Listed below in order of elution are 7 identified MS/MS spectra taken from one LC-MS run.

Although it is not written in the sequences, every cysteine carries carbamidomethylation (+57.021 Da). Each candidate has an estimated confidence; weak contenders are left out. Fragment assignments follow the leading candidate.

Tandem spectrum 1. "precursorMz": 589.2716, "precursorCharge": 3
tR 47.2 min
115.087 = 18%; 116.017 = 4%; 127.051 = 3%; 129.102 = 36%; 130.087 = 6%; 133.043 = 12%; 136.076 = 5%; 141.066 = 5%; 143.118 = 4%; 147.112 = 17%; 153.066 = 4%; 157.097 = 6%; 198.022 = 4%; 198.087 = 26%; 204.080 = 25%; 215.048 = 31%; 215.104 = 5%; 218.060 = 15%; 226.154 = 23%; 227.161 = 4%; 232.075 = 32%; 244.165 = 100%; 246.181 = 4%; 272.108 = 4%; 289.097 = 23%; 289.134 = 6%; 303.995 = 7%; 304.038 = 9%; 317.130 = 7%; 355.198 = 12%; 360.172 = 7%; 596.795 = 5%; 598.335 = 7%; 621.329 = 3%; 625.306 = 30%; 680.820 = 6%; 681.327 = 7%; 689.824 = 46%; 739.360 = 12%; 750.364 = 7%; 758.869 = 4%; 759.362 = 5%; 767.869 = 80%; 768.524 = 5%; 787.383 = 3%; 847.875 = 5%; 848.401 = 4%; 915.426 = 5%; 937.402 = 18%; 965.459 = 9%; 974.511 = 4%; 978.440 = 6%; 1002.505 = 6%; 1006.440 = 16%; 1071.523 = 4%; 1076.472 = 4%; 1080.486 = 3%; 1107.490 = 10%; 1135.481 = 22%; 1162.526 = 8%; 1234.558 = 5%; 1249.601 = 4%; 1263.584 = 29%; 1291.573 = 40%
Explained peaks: y1 +K 147.112 | y2 +P 244.165 | y8 937.402 | y10^2 +VR 596.795 | y11 +G 1249.601 | y11^2 625.306 | y12^2 +E 689.824 | y13^2 +V 739.360 | y14^2 +G 767.869 | y15^2 +C 847.875 | b2 +AC 232.075 | b3 +G 289.097 | y1-18 129.102 | y1-17 130.087 | y2-18 226.154 | y3-18 355.198 | y9-17 1076.472 | y12-18^2 680.820 | y14-18^2 758.869 | y14-17^2 759.362 | b10-18 965.459 | a2 204.080 | internal GV 157.097 | internal CG 218.060 | internal CGV 317.130 | C(cam) immonium 133.043 | Y immonium 136.076 | y12-18^2+i 681.327
Best hit: ACGVEGVRPGSYCEPK, confident, 99%

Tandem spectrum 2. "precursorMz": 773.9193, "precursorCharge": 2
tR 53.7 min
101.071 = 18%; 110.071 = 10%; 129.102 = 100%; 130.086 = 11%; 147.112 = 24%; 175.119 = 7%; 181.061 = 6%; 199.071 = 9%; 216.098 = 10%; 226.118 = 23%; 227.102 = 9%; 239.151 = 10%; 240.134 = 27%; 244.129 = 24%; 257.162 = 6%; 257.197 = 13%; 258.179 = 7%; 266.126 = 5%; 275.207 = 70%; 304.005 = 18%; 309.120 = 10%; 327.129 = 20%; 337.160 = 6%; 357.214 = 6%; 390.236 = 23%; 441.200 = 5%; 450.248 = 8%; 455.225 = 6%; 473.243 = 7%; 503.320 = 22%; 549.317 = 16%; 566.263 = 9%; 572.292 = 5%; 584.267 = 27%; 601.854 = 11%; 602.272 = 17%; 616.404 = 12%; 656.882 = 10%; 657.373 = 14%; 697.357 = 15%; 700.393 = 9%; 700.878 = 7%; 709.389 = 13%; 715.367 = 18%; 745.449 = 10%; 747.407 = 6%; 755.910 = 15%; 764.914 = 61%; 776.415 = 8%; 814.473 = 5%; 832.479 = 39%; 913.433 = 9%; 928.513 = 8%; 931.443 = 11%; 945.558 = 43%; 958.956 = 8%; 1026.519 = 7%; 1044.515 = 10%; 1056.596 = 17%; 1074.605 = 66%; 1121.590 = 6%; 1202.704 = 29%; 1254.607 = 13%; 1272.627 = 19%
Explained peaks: y1 +K 147.112 | y2 +K 275.207 | y3 +D 390.236 | y4 +L 503.320 | y5 +I 616.404 | y6 +E 745.449 | y7 +S 832.479 | y8 +L 945.558 | y9 +E 1074.605 | y10 +K 1202.704 | y10^2 601.854 | y12^2 +SQ 709.389 | b4 473.243 | b5 +E 602.272 | b6 +L 715.367 | b8 +SE 931.443 | b9 +I 1044.515 | b11 +LD 1272.627 | b12^2 +K 700.878 | y1-18 129.102 | y1-17 130.086 | y2-18 257.197 | y2-17 258.179 | y7-18 814.473 | y9-18 1056.596 | y11-18^2 656.882 | y11-17^2 657.373 | y12-18^2 700.393 | b2-18 199.071 | b3-18 327.129 | b4-18 455.225 | b5-18 584.267 | b6-18 697.357 | b8-18 913.433 | b9-18 1026.519 | b11-18 1254.607 | precursor-18^2 764.914 | internal SQ 216.098 | internal DK 244.129 | internal QK 257.162 | internal LDK 357.214 | Q immonium 101.071
Best hit: ESQKELSEILDKK, confident, 99%

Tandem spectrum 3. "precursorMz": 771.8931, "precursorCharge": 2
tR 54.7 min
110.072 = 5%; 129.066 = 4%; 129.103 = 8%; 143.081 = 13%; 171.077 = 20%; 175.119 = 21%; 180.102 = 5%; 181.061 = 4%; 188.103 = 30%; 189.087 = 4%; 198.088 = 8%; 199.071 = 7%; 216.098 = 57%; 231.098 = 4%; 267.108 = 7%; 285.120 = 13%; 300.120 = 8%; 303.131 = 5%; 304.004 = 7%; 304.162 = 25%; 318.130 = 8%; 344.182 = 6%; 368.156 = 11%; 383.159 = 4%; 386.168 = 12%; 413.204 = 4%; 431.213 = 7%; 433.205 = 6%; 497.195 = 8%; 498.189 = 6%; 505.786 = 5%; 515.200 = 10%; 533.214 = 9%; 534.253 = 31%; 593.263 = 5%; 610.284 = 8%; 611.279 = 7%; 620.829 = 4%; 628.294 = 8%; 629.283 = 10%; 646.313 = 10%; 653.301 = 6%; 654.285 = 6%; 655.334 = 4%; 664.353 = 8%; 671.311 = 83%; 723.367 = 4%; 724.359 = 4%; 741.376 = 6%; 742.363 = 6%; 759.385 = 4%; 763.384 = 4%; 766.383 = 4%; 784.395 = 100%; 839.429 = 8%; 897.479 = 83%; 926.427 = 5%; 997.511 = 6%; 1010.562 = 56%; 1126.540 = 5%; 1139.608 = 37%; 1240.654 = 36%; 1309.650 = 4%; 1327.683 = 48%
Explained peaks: y1 +R 175.119 | y2 +E 304.162 | y3 +E 433.205 | y4 +T 534.253 | y5 +H 671.311 | y6 +I 784.395 | y7 +I 897.479 | y8 +L 1010.562 | y8^2 505.786 | y9 +E 1139.608 | y10 +T 1240.654 | y10^2 620.829 | y11 +S 1327.683 | y11^2 664.353 | b2 +NT 216.098 | b3 +S 303.131 | b5 +TE 533.214 | b6 +L 646.313 | b7 +I 759.385 | y5-18 653.301 | y5-17 654.285 | y6-18 766.383 | y11-18^2 655.334 | b2-18 198.088 | b2-17 199.071 | b3-18 285.120 | b4-18 386.168 | b6-18 628.294 | b6-17 629.283 | b7-18 741.376 | b7-17 742.363 | a2 188.103 | precursor-17^2 763.384 | internal TS-18 171.077 | internal TS 189.087 | internal TE 231.098 | internal STE-18 300.120 | internal STE 318.130 | internal TEL 344.182 | internal HTE 368.156 | internal STEL 431.213 | H immonium 110.072
Best hit: NTSTELIIHTEER, confident, 99%

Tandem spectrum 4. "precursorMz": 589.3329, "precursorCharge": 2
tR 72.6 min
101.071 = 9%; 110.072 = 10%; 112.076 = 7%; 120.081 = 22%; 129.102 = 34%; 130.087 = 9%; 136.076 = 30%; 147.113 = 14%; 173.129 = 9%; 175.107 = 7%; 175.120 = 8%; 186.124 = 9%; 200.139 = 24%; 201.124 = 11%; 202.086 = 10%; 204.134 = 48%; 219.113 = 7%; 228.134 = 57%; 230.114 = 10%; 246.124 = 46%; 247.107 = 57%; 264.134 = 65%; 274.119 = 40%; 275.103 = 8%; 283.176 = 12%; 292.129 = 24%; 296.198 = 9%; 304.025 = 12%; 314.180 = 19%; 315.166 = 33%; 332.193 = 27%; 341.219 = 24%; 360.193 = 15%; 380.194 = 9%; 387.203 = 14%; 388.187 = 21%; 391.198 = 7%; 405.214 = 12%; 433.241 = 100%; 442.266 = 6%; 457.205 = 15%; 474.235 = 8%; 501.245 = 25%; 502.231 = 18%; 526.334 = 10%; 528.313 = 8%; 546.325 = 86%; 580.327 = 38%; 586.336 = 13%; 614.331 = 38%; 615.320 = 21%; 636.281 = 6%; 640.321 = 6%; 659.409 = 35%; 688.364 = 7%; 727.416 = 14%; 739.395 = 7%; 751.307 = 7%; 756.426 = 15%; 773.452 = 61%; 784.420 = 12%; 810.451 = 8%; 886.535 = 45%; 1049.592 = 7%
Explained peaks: y1 +K 147.113 | y2 +G 204.134 | y3 +Q 332.193 | y4 +T 433.241 | y5 +I 546.325 | y6 +I 659.409 | y7 +N 773.452 | y8 +I 886.535 | y9 +Y 1049.592 | b2 +QY 292.129 | b3 +I 405.214 | y1-18 129.102 | y1-17 130.087 | y2-18 186.124 | y3-18 314.180 | y3-17 315.166 | y5-18 528.313 | y7-17 756.426 | b2-18 274.119 | b2-17 275.103 | b3-18 387.203 | b3-17 388.187 | b4-18 501.245 | b4-17 502.231 | b5-18 614.331 | b6-18 727.416 | a1 101.071 | a2 264.134 | precursor-18^2 580.327 | internal IN-28 200.139 | internal IN 228.134 | internal TQ 230.114 | internal INI 341.219 | internal YIN 391.198 | internal NIIT 442.266 | Y immonium 136.076
Best hit: QYINIITQGK, confident, 99%

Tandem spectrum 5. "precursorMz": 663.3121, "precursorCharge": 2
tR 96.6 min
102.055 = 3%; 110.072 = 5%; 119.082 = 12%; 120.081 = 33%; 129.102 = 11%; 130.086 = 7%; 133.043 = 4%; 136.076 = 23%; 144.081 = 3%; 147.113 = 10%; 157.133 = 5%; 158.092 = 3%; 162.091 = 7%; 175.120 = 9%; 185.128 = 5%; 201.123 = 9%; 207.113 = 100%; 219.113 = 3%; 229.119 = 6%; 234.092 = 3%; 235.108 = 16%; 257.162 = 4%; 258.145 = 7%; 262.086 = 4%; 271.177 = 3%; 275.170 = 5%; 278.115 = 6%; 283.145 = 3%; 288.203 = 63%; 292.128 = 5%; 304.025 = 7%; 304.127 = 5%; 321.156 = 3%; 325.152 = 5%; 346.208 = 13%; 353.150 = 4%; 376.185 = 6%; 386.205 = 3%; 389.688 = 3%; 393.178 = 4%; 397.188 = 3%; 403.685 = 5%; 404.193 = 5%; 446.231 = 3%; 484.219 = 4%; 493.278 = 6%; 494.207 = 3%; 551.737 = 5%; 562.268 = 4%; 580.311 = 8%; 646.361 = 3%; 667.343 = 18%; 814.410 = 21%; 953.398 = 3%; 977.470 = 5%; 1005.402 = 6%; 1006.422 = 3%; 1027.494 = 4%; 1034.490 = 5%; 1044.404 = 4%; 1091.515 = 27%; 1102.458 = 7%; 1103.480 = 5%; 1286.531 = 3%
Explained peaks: y1 +K 147.113 | y2 +Q 275.170 | y3 +A 346.208 | y4 +F 493.278 | y5 +S 580.311 | y6 +S 667.343 | y7 +F 814.410 | y8 +Y 977.470 | y9 +G 1034.490 | y10 +G 1091.515 | b2 +SF 235.108 | b3 +G 292.128 | y1-18 129.102 | y1-17 130.086 | y2-18 257.162 | y2-17 258.145 | b5-18 494.207 | a2 207.113 | internal FA 219.113 | internal GGY 278.115 | internal SSFA 393.178 | F immonium 120.081 | Y immonium 136.076
Best hit: SFGGYFSSFAQK, confident, 99%

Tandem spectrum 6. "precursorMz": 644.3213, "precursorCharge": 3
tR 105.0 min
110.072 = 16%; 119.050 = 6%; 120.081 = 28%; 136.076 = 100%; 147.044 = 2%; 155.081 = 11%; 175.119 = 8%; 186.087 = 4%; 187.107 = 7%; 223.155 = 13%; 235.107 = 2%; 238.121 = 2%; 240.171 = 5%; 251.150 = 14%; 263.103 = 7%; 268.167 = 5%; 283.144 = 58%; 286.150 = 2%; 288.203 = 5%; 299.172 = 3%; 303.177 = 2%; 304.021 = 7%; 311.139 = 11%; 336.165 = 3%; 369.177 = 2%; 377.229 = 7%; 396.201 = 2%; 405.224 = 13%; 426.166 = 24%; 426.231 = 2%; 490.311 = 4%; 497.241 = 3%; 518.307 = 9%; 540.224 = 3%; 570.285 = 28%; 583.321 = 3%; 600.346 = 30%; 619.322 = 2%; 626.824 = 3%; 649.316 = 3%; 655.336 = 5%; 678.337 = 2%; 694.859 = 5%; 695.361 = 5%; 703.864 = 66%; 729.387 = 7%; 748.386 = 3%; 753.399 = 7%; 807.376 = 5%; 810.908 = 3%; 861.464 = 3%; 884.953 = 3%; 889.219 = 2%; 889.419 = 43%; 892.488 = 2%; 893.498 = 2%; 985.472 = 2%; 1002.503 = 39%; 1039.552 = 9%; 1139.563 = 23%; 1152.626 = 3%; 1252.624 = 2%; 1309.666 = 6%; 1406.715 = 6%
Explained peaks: y1 +R 175.119 | y2 +Q 303.177 | y5 +PSI 600.346 | y6 +E 729.387 | y7 +C 889.419 | y8 +L 1002.503 | y9 +H 1139.563 | y9^2 570.285 | y10^2 +I 626.824 | y11 +G 1309.666 | y11^2 655.336 | y12 +P 1406.715 | y12^2 703.864 | y13^2 +V 753.399 | y14^2 +D 810.908 | b2 +YF 311.139 | b3 +D 426.166 | y2-17 286.150 | y5-17 583.321 | y8-17 985.472 | y12-18^2 694.859 | a2 283.144 | internal PG 155.081 | internal IH-28 223.155 | internal FD-28 235.107 | internal IH 251.150 | internal FD 263.103 | internal PGI 268.167 | internal DVPG 369.177 | internal PGIH 405.224 | internal PSIQ 426.231 | internal PGIHL 518.307 | internal HLCE 540.224 | internal PGIHLC 678.337 | H immonium 110.072 | F immonium 120.081 | Y immonium 136.076 | y12-18^2+i 695.361
Best hit: YFDVPGIHLCEPSIQR, confident, 99%

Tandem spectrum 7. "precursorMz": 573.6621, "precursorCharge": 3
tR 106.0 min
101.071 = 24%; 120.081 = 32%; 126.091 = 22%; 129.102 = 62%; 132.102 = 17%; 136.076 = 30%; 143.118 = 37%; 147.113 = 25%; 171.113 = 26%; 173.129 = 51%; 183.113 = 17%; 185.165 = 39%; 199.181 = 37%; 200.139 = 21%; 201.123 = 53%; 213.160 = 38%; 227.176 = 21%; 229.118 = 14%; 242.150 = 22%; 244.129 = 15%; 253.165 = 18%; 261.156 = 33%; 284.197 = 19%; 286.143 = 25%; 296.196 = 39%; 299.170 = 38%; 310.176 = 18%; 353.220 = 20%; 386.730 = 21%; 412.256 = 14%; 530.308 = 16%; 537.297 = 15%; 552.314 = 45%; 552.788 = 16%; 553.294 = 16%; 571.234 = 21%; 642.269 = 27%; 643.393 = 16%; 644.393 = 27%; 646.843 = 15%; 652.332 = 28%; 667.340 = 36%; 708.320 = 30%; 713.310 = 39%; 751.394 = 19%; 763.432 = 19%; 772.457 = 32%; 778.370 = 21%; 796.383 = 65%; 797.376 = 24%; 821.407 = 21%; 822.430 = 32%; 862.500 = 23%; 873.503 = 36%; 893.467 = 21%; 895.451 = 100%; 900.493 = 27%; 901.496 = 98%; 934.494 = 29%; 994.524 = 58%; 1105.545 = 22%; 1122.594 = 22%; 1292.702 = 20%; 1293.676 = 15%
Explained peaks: y1 +K 147.113 | y2 +Y 310.176 | y5 +GGK 552.314 | y6 +D 667.340 | y7 +E 796.383 | y8 +V 895.451 | y9 +V 994.524 | y12^2 +GLQ 646.843 | b2 +LS 201.123 | y1-18 129.102 | y7-18 778.370 | y10-17 1105.545 | y10-18^2 552.788 | b2-18 183.113 | b3-18 296.196 | a2 173.129 | internal LLG 284.197 | internal GLQ 299.170 | internal LGLQ 412.256 | Q immonium 101.071 | Y immonium 136.076 | y10-18^2+i 553.294
Best hit: LSLLGLQVVEDGGKYK, confident, 99%

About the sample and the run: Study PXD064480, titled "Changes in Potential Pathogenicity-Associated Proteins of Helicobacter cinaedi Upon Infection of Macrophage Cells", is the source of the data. In terms of species, the sample is from Helicobacter cinaedi CCUG 18818 = ATCC BAA-847. Recorded for this sample: strain: ATCC BAA-847. Protease: trypsin. Instrument of acquisition: Q Exactive HF.